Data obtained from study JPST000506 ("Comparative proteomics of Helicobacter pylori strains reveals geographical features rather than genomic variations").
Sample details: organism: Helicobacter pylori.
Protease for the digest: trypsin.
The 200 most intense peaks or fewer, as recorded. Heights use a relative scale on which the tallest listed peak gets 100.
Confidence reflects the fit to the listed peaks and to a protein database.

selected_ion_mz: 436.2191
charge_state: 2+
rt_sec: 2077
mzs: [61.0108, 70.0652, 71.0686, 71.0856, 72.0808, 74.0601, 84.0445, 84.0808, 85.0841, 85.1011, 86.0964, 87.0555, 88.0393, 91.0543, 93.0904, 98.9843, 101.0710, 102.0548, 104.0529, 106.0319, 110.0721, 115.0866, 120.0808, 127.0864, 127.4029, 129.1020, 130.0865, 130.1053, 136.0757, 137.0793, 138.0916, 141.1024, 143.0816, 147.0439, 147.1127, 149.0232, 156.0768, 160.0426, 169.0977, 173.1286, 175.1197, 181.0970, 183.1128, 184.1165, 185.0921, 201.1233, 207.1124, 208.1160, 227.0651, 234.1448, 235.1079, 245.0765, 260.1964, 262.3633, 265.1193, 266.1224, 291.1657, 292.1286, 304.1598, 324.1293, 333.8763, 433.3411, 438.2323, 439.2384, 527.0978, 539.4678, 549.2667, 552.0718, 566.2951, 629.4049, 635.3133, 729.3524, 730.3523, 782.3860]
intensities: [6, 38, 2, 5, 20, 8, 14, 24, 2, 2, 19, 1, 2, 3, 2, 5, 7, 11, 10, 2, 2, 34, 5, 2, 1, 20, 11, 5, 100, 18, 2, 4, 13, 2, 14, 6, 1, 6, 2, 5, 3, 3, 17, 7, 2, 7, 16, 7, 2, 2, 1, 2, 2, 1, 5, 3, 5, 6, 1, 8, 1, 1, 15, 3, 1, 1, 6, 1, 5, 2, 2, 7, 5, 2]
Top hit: AAYQFGSK
Confidence: 99%
Modifications: none; Elemental formula: C40H58N10O12; Calculated mass: 870.4236 Da; Precursor mass error: +0.1 ppm; Matched intensity: 58%; Cleavages seen: 6 of 7; Neutral mass: 870.424 Da
Peak assignments: y1 (147.11), y2 (234.14), y3 (291.17), y4 (438.23), y5 (566.30), y6 (729.35), b2 (143.08), y1-18 (129.10), y1-17 (130.09), y5-17 (549.27), y7-18 (782.39), a2 (115.09), internal AY-28 (207.11), internal AY (235.11), internal YQ (292.13), Imm-Q-17 (84.04), Imm-K-17 (84.08), Imm-Q (101.07), Imm-F (120.08), Imm-Y (136.08), Imm-K-17 iso1 (85.08), y1-18 iso1 (130.11), Imm-Y iso1 (137.08), y4 iso1 (439.24), y6 iso1 (730.35)